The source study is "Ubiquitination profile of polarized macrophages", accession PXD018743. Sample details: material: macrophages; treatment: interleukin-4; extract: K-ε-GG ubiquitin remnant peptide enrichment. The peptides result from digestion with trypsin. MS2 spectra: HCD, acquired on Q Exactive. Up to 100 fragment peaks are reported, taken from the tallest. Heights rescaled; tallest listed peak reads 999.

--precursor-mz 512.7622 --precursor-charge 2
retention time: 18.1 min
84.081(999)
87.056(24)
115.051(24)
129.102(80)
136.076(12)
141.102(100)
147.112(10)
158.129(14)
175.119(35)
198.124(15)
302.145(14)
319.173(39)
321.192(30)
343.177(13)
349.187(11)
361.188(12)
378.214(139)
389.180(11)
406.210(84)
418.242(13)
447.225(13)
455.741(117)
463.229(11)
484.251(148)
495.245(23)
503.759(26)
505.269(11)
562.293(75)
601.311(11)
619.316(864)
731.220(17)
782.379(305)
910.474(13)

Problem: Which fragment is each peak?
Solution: 175.119: y1, 319.173: y3, 418.242: y4, 505.269: y5, 562.293: y6, 619.316: y7, 782.379: y8, 406.210: b2, 463.229: b3, 302.145: y3-NH3, 601.311: y7-H2O, 389.180: b2-NH3, 378.214: a2, 503.759: prec-H2O²⁺, 87.056: GG-CO internal, 115.051: GG internal, 136.076: Imm-Y

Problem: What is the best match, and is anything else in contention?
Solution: K[+114.0429]YGGSVGSR
Match confidence: near certain